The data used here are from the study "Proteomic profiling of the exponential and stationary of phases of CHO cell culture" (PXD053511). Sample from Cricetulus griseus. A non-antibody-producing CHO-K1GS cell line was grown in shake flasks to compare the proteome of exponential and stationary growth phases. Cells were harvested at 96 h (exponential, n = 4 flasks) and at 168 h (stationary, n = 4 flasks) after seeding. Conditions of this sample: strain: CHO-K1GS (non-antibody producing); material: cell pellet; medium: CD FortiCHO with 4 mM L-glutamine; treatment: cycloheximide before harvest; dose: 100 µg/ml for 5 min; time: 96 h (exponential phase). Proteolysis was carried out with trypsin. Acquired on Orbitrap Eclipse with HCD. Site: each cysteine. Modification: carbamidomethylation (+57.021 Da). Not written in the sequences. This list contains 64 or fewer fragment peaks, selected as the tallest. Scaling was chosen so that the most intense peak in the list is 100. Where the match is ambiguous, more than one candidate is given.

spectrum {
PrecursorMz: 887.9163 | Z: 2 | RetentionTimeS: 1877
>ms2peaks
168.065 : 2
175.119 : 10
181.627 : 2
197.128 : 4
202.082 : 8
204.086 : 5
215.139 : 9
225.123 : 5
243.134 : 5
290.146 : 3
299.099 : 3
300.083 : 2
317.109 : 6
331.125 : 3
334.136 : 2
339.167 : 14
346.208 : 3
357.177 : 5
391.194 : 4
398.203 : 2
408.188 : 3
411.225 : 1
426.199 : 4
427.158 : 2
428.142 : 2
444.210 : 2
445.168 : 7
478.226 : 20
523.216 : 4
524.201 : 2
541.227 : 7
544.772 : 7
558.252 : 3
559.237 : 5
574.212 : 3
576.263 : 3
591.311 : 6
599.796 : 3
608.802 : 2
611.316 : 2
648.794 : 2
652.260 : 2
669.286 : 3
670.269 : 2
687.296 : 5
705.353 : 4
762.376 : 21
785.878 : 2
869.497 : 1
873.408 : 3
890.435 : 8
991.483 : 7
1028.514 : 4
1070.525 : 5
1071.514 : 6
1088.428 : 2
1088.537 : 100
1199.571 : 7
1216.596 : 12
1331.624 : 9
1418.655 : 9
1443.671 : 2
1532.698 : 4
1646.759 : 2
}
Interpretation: EINSDQPTQGNISTDR
Estimated probability: 0.99
PTMs: none | Calculated mass: 1773.8129 Da | Explained intensity: 85%
Fragment matches:
175.119 y1
290.146 y2
391.194 y3
478.226 y4
591.311 y5
705.353 y6
762.376 y7
890.435 y8
991.483 y9
1088.537 y10
544.772 y10(2+)
1216.596 y11
608.802 y11(2+)
1331.624 y12
1418.655 y13
1532.698 y14
243.134 b2
357.177 b3
444.210 b4
559.237 b5
687.296 b6
873.408 y8-NH3
1070.525 y10-H2O
1071.514 y10-NH3
1199.571 y11-NH3
599.796 y11-H2O(2+)
225.123 b2-H2O
339.167 b3-H2O
426.199 b4-H2O
541.227 b5-H2O
669.286 b6-H2O
670.269 b6-NH3
215.139 a2
202.082 int(NS)
299.099 int(NSD-H2O)
317.109 int(NSD)
331.125 int(SDQ)
445.168 int(NSDQ)
611.316 int(PTQGNI)